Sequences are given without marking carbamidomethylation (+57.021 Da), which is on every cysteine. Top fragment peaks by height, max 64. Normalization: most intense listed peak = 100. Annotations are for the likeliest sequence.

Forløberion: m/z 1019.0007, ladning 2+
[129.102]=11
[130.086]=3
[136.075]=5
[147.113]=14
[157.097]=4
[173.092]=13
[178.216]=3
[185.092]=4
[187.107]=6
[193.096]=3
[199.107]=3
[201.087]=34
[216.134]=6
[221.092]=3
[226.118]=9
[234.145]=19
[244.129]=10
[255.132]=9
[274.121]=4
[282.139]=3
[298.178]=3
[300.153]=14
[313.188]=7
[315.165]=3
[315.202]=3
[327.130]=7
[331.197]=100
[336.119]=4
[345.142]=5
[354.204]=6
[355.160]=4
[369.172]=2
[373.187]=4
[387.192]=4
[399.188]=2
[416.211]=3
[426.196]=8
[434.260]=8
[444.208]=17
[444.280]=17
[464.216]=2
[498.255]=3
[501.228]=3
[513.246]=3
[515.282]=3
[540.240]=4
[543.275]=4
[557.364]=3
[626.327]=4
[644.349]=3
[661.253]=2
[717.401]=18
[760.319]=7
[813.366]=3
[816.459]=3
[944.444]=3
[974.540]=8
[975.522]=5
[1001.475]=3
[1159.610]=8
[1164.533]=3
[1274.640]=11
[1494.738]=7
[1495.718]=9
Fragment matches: 147.113 y1+, 234.145 y2+, 331.197 y3+, 444.280 y4+, 557.364 y5+, 717.401 y6+, 816.459 y7+, 974.540 y9+, 1159.610 y11+, 1274.640 y12+, 1494.738 y14+, 201.087 b2+, 300.153 b3+, 387.192 b4+, 444.208 b5+, 543.275 b6+, 129.102 y1-H2O+, 130.086 y1-NH3+, 216.134 y2-H2O+, 313.188 y3-H2O+, 369.172 b4-H2O+, 426.196 b5-H2O+, 173.092 a2+, 416.211 a5+, 515.282 a6+, 157.097 int GV, 185.092 int PS, 187.107 int VS, 193.096 int GY-CO, 221.092 int GY, 226.118 int VSG-H2O, 244.129 int VSG, 274.121 int CL, 298.178 int LPS, 336.119 int GYD, 373.187 int VCL, 136.075 imm(Y)
Assignment: AEVSGVGYDGQGTVCLLPSK, 99%
Modifications: only the fixed ones; Molecular formula: C87H141N23O31S; Precursor error: -0.8 ppm; Matched intensity: 77%; Neutral mass: 2035.987 Da; Order taken from the database: A1-E2, G7-Y8, G10-Q11, G12-T13

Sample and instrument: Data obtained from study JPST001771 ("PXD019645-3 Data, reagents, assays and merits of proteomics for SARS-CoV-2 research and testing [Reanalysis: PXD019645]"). Cell lysates digested, peptides fractionated into many fractions (possibly stable isotope labelled), analysed by LC-MS/MS on an Orbitrap Fusion Lumos; reanalysed with MaxQuant. Sample details: material: cells. Cleavage enzyme: trypsin. Instrument of acquisition: Orbitrap Fusion Lumos.